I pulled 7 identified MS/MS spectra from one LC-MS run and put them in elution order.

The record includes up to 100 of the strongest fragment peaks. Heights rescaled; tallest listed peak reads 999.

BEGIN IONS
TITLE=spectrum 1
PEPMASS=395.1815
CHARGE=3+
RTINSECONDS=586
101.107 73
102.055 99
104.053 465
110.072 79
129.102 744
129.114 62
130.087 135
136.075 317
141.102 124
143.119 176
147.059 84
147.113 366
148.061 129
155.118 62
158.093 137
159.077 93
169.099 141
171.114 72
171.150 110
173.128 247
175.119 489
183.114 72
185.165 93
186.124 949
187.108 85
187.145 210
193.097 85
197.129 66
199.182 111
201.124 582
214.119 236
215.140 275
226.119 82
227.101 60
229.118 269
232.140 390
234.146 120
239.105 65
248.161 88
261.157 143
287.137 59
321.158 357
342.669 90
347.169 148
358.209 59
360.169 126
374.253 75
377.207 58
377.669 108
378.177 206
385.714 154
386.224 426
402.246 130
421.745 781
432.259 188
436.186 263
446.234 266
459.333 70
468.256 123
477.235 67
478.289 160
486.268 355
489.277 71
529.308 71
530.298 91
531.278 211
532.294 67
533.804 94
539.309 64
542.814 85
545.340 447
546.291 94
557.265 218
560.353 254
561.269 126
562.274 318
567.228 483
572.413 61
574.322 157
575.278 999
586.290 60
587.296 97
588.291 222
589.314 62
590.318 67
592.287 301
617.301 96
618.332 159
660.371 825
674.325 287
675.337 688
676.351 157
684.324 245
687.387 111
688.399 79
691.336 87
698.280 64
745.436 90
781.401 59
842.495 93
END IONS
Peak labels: 147.113: y1; 321.158: y2; 436.186: y3; 567.228: y4; 358.209: b4; 486.268: b6; 129.102: y1-H2O; 130.087: y1-NH3; 183.114: b2-NH3; 468.256: b6-H2O; 101.107: a1; 104.053: imm(M)
Best hit: KATGAGMMDC[+71.0371]K (90%)
From protein: Elongation factor Ts (tsf, F0RC27); Precursor neutral mass: 1182.523 Da

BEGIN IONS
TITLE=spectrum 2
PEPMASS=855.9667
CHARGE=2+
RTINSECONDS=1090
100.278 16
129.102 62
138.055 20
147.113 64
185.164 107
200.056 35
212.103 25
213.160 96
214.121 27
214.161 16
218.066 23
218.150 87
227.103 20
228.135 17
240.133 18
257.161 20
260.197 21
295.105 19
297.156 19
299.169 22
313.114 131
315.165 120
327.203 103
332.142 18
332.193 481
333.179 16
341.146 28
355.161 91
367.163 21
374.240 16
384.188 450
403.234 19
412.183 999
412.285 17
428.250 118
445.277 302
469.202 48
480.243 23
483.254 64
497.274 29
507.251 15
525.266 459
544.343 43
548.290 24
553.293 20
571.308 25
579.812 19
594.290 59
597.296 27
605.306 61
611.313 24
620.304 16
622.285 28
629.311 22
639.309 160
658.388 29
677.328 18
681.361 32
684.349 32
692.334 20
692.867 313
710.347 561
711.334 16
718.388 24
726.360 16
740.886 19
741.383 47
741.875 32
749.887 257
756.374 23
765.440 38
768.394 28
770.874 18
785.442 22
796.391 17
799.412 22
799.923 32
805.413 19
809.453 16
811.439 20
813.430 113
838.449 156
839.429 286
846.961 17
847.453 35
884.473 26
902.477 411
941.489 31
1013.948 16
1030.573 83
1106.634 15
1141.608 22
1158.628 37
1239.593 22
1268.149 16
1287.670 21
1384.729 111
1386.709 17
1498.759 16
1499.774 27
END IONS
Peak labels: 147.113: y1; 260.197: y2; 374.240: y3; 548.290: y4; 605.306: y5; 718.388: y6; 805.413: y7; 902.477: y8; 1030.573: y9; 1158.628: y10; 579.812: y10++; 1287.670: y11; 1384.729: y12; 692.867: y12++; 1498.759: y13; 749.887: y13++; 799.412: y14++; 213.160: b2; 327.203: b3; 553.293: b5; 681.361: b6; 809.453: b7; 497.274: b9++; 1106.634: b10; 726.360: b13++; 129.102: y1-H2O; 884.473: y8-H2O; 1141.608: y10-NH3; 571.308: y10-NH3++; 684.349: y12-NH3++; 740.886: y13-H2O++; 741.383: y13-NH3++; 185.164: a2; 846.961: parent-H2O++; 847.453: parent-NH3++; 341.146: int. NPE; 355.161: int. PEQ; 469.202: int. NPEQ; 483.254: int. PEQK; 1499.774: y13 M+1
Best hit: IVNPEQKPSIGC[+71.0371]NIK (90%)
From protein: Alkyl hydroperoxide reductase/ Thiol specific antioxidant/ Mal allergen (Celly_0134, F0RG09); Precursor neutral mass: 1709.919 Da

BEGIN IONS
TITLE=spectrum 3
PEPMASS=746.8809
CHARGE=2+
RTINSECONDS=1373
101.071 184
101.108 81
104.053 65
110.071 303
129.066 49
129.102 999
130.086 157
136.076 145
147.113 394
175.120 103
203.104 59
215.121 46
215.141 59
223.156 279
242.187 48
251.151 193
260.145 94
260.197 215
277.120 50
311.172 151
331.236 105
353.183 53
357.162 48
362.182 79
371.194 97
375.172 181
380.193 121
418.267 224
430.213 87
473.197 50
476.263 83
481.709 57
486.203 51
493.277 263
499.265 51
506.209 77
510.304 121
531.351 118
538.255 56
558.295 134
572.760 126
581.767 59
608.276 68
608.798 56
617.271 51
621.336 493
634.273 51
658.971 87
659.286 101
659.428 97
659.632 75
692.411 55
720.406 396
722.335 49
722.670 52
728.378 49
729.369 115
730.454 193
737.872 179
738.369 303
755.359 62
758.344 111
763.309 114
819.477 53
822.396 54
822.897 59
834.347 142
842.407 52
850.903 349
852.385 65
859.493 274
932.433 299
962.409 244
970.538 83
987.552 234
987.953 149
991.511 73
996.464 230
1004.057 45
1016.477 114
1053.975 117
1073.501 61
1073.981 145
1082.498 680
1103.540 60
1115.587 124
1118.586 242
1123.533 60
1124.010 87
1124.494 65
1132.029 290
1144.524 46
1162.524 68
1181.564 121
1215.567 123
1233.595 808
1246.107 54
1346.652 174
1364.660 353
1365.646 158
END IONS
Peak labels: 147.113: y1; 260.197: y2; 331.236: y3; 418.267: y4; 531.351: y5; 730.454: y7; 859.493: y8; 987.552: y9; 1118.586: y10; 1364.660: y12; 260.145: b2; 375.172: b3; 506.209: b4; 634.273: b5; 763.309: b6; 834.347: b7; 962.409: b8; 481.709: b8++; 538.255: b9++; 1162.524: b10; 581.767: b10++; 1346.652: b12; 129.102: y1-H2O; 130.086: y1-NH3; 242.187: y2-H2O; 970.538: y9-NH3; 608.798: y11-NH3++; 357.162: b3-H2O; 473.197: b8-NH3++; 1144.524: b10-H2O; 572.760: b10-H2O++; 1215.567: b11-H2O; 608.276: b11-H2O++; 101.108: a1; 737.872: parent-H2O++; 738.369: parent-NH3++; 101.071: imm(Q); 104.053: imm(M)
Best hit: KMDMQEAQLSAIK (99%)
Modified residues: none; Intensity explained: 42%; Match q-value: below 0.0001; From protein: Processing peptidase (Celly_1022, F0RE89); Precursor neutral mass: 1491.747 Da

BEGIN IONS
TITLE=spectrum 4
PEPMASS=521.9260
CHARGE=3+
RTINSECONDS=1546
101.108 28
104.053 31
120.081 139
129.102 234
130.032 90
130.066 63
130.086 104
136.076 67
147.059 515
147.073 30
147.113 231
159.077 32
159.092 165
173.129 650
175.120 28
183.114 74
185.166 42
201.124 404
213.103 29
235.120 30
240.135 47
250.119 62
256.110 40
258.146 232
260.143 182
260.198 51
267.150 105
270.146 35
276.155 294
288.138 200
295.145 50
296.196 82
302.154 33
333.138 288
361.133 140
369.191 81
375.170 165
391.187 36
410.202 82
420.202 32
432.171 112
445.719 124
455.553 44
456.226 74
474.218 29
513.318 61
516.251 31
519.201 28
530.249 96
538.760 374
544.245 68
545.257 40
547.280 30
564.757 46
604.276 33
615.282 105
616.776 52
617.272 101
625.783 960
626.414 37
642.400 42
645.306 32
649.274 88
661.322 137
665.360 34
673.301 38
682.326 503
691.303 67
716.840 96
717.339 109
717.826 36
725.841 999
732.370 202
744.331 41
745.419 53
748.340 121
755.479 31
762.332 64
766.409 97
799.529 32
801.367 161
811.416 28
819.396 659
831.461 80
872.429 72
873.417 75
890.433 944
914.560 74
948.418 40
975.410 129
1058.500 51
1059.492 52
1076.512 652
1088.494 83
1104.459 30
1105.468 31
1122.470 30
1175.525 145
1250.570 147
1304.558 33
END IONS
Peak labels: 147.113: y1; 276.155: y2; 391.187: y3; 547.280: y4; 661.322: y5; 732.370: y6; 819.396: y7; 410.202: y7++; 890.433: y8; 445.719: y8++; 1076.512: y9; 538.760: y9++; 1250.570: y10; 625.783: y10++; 682.326: y11++; 725.841: y12++; 201.124: b2; 129.102: y1-H2O; 130.086: y1-NH3; 258.146: y2-H2O; 130.066: y2-NH3++; 872.429: y8-H2O; 1058.500: y9-H2O; 1059.492: y9-NH3; 616.776: y10-H2O++; 617.272: y10-NH3++; 716.840: y12-H2O++; 183.114: b2-H2O; 296.196: b3-H2O; 173.129: a2; 516.251: parent-NH3+++; 159.077: int. AS; 260.143: int. LC[+71.0371]-CO; 288.138: int. LC[+71.0371]; 333.138: int. C[+71.0371]W-CO; 361.133: int. C[+71.0371]W; 375.170: int. SLC[+71.0371]; 432.171: int. C[+71.0371]WA; 474.218: int. LC[+71.0371]W; 519.201: int. C[+71.0371]WAS; 545.257: int. LC[+71.0371]WA; 101.108: imm(K); 159.092: imm(W); 717.339: y12-H2O++ M+1
Best hit: ISLC[+71.0371]WASANRDEK (90%)
From protein: Linalool 8-monooxygenase (Celly_2485, F0RI21); Precursor neutral mass: 1562.756 Da

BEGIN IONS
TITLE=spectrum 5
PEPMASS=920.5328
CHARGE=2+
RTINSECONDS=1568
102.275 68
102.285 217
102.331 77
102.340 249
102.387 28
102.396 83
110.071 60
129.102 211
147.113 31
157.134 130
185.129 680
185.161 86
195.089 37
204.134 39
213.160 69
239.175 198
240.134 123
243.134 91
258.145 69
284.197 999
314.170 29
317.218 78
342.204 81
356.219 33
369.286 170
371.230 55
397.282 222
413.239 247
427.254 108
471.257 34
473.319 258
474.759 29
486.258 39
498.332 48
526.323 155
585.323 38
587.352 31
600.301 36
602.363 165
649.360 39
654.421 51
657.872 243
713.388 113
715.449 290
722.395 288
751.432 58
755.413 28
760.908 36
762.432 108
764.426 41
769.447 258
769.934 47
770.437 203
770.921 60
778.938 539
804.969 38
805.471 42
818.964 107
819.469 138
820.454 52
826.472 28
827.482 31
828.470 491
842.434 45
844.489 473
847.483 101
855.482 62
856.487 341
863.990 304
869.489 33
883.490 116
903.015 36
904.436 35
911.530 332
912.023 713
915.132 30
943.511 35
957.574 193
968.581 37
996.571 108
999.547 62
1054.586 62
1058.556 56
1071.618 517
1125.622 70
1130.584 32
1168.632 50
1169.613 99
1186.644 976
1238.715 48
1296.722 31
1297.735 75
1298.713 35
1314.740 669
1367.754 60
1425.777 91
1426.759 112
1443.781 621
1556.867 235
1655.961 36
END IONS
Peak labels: 147.113: y1; 204.134: y2; 317.218: y3; 473.319: y4; 602.363: y5; 715.449: y6; 844.489: y7; 957.574: y8; 1071.618: y9; 1186.644: y10; 1314.740: y11; 657.872: y11++; 1443.781: y12; 722.395: y12++; 1556.867: y13; 778.938: y13++; 828.470: y14++; 863.990: y15++; 185.129: b2; 284.197: b3; 397.282: b4; 526.323: b5; 654.421: b6; 769.447: b7; 883.490: b8; 996.571: b9; 1125.622: b10; 1367.754: b12; 762.432: b13++; 818.964: b14++; 847.483: b15++; 129.102: y1-H2O; 826.472: y7-H2O; 1054.586: y9-NH3; 1168.632: y10-H2O; 1169.613: y10-NH3; 1296.722: y11-H2O; 649.360: y11-NH3++; 1425.777: y12-H2O; 1426.759: y12-NH3; 713.388: y12-H2O++; 769.934: y13-H2O++; 819.469: y14-H2O++; 855.482: y15-NH3++; 751.432: b7-H2O; 157.134: a2; 369.286: a4; 498.332: a5; 968.581: a9; 911.530: parent-H2O++; 912.023: parent-NH3++; 213.160: int. VI; 240.134: int. EK-H2O; 243.134: int. IE; 258.145: int. EK; 342.204: int. VIE; 356.219: int. IEL; 371.230: int. IEK; 413.239: int. AVIE; 471.257: int. KDNI; 486.258: int. IEKD
Best hit: IAVIEKDNIELERLGK (99%)
Modified residues: none; Intensity explained: 82%; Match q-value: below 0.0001; From protein: Elongation factor Ts (tsf, F0RC27); Precursor neutral mass: 1839.051 Da

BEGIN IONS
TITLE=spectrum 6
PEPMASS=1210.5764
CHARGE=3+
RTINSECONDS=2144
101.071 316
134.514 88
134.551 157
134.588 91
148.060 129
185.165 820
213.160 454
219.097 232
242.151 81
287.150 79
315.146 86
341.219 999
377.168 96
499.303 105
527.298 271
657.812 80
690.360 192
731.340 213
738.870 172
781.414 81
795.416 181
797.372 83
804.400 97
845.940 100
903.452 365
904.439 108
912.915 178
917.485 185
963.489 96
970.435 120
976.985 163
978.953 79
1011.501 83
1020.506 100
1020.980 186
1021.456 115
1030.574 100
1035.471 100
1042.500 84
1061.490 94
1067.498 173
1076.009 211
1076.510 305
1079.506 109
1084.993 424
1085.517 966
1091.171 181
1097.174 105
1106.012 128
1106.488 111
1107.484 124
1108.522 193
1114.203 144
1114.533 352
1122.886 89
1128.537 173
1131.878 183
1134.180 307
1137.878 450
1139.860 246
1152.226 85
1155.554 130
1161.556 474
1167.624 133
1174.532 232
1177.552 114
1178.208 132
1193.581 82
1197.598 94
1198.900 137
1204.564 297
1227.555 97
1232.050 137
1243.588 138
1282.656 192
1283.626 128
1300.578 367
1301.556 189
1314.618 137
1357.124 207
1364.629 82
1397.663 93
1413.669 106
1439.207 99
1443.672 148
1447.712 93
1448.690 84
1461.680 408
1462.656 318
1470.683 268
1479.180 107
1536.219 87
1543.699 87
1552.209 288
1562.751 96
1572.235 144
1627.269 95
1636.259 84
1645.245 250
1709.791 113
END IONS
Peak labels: 148.060: y1; 219.097: y2; 377.168: y4; 1107.484: y10; 1364.629: y12; 1461.680: y13; 731.340: y13++; 912.915: y16++; 970.435: y17++; 1106.012: y20++; 1174.532: y21++; 1232.050: y22++; 1300.578: y23++; 1357.124: y24++; 1413.669: y25++; 1470.683: y26++; 1552.209: y27++; 1645.245: y28++; 1097.174: y28+++; 1139.860: y29+++; 1177.552: y30+++; 213.160: b2; 341.219: b3; 527.298: b4; 690.360: b5; 804.400: b6; 917.485: b7; 1030.574: b8; 1167.624: b9; 1282.656: b10; 738.870: b12++; 795.416: b13++; 845.940: b14++; 903.452: b15++; 976.985: b16++; 1020.506: b17++; 1197.598: b20++; 1447.712: b24++; 1562.751: b26++; 1627.269: b27++; 1443.672: y13-H2O; 1543.699: y27-NH3++; 1636.259: y28-H2O++; 1011.501: b17-H2O++; 1076.009: b18-H2O++; 1076.510: b18-NH3++; 1439.207: b24-NH3++; 185.165: a2; 499.303: a4; 1204.564: parent-H2O+++; 242.151: int. IQ; 287.150: int. QW-CO; 315.146: int. QW; 101.071: imm(Q)
Best hit: VIQWYNLLHDHGITDFSEPKENKETEESAAE (99%)
Modified residues: none; Intensity explained: 58%; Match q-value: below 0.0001; Precursor neutral mass: 3628.707 Da

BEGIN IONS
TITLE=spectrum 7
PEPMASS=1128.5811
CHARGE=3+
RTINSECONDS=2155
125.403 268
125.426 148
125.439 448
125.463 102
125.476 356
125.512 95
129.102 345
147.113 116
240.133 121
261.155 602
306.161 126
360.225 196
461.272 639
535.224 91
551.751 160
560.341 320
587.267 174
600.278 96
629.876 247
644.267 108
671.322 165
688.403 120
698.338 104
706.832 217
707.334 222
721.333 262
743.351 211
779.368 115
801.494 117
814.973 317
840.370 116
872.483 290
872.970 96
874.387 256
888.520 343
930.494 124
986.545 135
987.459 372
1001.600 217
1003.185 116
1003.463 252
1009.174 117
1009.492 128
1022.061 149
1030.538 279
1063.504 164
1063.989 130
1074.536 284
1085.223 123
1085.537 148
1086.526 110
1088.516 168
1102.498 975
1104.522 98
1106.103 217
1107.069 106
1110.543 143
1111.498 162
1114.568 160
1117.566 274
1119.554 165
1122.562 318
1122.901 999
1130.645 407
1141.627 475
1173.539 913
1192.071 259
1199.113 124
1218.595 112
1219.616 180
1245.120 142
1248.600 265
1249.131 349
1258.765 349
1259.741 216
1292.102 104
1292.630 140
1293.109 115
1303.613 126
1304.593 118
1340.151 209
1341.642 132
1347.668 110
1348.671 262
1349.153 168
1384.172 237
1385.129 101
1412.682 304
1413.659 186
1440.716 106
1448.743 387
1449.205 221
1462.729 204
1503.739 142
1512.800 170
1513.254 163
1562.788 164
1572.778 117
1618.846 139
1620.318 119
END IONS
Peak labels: 147.113: y1; 261.155: y2; 360.225: y3; 461.272: y4; 560.341: y5; 688.403: y6; 801.494: y7; 888.520: y8; 1001.600: y9; 1130.645: y10; 1258.765: y11; 629.876: y11++; 814.973: y14++; 872.483: y15++; 986.545: y17++; 1022.061: y18++; 1106.103: y20++; 1141.627: y21++; 1199.113: y22++; 644.267: b6; 743.351: b7; 874.387: b8; 987.459: b9; 1102.498: b10; 551.751: b10++; 1173.539: b11; 587.267: b11++; 1341.642: b13; 671.322: b13++; 1412.682: b14; 706.832: b14++; 1063.504: b20++; 1192.071: b22++; 1248.600: b23++; 1292.102: b24++; 1348.671: b25++; 129.102: y1-H2O; 1340.151: b25-NH3++; 1503.739: b28-H2O++; 1122.562: parent-H2O+++; 1122.901: parent-NH3+++; 707.334: b14++ M+1
Best hit: NNSGRDVMIDAPAAIDDEQLKELSLQVTVNK (99%)
Modified residues: none; Intensity explained: 57%; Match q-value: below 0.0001; From protein: Aspartate--tRNA ligase (aspS, F0RAR2); Precursor neutral mass: 3382.721 Da

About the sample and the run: Species listed for the study: Cellulophaga lytica and Pseudosulfitobacter pseudonitzschiae. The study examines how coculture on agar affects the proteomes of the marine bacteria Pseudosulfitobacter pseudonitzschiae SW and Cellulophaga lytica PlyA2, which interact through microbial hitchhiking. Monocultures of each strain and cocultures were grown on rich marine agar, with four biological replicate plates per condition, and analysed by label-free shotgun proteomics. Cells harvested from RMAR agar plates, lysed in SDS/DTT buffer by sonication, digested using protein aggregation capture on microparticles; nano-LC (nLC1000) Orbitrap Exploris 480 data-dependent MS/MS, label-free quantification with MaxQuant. Sample conditions: material: cells from agar colonies; medium: RMAR agar (1.2% agar). Protease: trypsin. Instrument: Orbitrap Exploris 480 (fragmentation by HCD).